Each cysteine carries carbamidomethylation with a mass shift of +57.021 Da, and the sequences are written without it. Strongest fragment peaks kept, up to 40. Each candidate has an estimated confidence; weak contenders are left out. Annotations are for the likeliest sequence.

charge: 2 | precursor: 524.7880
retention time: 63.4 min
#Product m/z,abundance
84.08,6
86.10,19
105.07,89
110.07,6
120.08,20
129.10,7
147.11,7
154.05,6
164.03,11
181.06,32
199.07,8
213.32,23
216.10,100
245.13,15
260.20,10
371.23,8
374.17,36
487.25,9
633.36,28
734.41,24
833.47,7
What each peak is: 216.10 (b2), 374.17 (internal PFE), 633.36 (y5), 734.41 (y6), 120.08 (F immonium), 86.10 (L/I immonium), 245.13 (internal PF), 260.20 (y2), 487.25 (internal PFEL), 199.07 (b2-17), 371.23 (y3-18), 129.10 (y1-18), 147.11 (y1), 833.47 (y7), 84.08 (K-17 immonium)
Plausible peptides:
1) SQVTPFELK (confidence 99%)
Modifications: none
Share of listed intensity explained: 64%
Bond coverage: 5 of 8
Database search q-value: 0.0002
Residues whose order the peaks leave open: S1-Q2, P5-E7

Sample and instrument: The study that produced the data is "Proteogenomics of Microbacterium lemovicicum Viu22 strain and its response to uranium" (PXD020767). Source organism: Microbacterium sp. LEw-1055. Sample details: strain: Viu22. The peptides come from proteins digested with trypsin. Acquisition instrument: Q Exactive HF.